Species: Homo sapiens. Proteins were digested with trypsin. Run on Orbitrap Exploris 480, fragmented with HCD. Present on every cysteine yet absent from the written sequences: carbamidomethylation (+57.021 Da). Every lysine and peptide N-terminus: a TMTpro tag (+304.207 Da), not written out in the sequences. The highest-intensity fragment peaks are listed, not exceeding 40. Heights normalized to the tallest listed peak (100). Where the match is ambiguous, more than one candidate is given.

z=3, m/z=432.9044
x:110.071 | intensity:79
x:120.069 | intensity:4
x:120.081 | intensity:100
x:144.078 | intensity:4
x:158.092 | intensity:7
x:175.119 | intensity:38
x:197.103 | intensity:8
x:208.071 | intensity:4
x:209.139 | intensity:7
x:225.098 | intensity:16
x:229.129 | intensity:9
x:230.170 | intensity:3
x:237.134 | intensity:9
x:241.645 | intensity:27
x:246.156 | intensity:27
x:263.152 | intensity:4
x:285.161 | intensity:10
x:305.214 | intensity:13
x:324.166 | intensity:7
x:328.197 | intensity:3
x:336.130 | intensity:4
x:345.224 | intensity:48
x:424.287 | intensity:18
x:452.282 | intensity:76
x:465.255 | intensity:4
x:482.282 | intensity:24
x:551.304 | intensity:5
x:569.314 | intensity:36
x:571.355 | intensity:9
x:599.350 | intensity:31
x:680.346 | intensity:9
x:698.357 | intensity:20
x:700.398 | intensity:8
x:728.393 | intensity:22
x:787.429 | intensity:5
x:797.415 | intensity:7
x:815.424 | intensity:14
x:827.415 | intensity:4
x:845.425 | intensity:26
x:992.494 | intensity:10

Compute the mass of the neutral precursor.
(m/z − 1.00728) × 3 = 1295.691 Da.

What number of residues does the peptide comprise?
Residue count: 8.

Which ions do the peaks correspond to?
y1 +R (175.12) | y2 +A (246.16) | y3 +V (345.22) | y4 +H (482.28) | y4^2 (241.65) | y5 +S (569.31) | y5^2 (285.16) | y6 +E (698.36) | y7 +F (845.43) | b1 +F (452.28) | b2 +F (599.35) | b3 +E (728.39) | b4 +S (815.42) | y1-NH3 (158.09) | y2-NH3 (229.13) | y3-NH3 (328.20) | y4-NH3 (465.26) | y5-H2O (551.30) | y6-H2O (680.35) | y7-H2O (827.42) | b4-H2O (797.42) | a1 (424.29) | a2 (571.36) | a3 (700.40) | a4 (787.43) | int SH-CO (197.10) | int HV-CO (209.14) | int SH (225.10) | int HV (237.13) | int SHV (324.17) | H immonium (110.07) | F immonium (120.08) | intact tag (305.21)

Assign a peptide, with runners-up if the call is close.
FFESHVAR
Assignment confidence: high, 99%

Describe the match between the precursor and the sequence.
The theoretical m/z is 432.9055, which gives an error of -2.6 ppm.

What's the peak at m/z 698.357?
The peak at m/z 698.357 belongs to y6, i.e. the last 6 residues (ESHVAR), charge 1+.

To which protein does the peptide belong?
Stromal cell-derived factor 1 (CXCL12, P48061), residues 34 to 41.